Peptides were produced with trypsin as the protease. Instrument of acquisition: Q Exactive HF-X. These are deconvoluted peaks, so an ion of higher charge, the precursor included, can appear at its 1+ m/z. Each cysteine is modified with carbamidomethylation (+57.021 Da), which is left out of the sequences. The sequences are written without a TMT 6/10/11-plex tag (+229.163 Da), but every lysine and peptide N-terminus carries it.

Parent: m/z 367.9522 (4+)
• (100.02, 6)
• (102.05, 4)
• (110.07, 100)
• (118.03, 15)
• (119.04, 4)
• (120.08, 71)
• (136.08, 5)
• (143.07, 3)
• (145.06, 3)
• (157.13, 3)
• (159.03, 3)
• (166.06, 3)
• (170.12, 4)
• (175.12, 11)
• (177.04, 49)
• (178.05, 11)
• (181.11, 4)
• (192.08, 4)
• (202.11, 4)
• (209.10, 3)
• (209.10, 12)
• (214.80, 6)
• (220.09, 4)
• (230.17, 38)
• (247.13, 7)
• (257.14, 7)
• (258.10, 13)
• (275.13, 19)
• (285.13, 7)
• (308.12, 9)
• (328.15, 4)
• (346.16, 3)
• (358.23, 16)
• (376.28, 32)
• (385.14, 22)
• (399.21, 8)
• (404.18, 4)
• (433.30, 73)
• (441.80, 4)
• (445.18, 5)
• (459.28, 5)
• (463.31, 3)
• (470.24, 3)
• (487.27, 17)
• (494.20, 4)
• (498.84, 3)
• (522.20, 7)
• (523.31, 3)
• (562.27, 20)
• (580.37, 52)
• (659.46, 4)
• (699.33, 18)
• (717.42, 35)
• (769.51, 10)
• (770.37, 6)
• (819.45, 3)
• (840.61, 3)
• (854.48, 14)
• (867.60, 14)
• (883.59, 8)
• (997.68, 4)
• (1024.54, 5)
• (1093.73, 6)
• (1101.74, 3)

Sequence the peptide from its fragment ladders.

Precursor record: m/z 367.9522 | charge 4+ | neutral mass 1467.780 Da.

With water plus a proton (19.018) as the starting point, the y ladder from the C-terminus reads:
y1 175.12: +156.10 = R
y3 399.21: +224.09 = a gap (could be H + S, in either order)
y4 562.27: +163.06 = Y
y5 699.33: +137.06 = H
y6 770.37: +71.04 = A
From the last y ion up to MH+: 698.42 = an unresolved gap

b ladder, starting at 1.007 for a proton, read from the N-terminus:
b1 358.23: +357.22 = Q with the terminal +229.16
b2 487.27: +129.04 = E

Joining the ladders at b 487.27 and y 770.37: 212.15 = a gap (could be L/I + V, in either order)

From these steps alone: QE[gap 212.15]AHY[gap 224.09]R.

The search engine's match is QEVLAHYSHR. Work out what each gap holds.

Gap 212.15 -> VL (212.152)
Gap 224.09 -> SH (224.091)
The peptide's calculated mass is 1467.779 Da.

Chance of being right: 99%
Peaks accounted for: imm. E at 102.05, imm. H at 110.07, imm. Y at 136.08, y1 at 175.12, whole tag at 230.17, b1 at 358.23, y3 at 399.21, a2 at 459.28, b2-NH3 at 470.24, b2 at 487.27, y4 at 562.27, y5 at 699.33, y6 at 770.37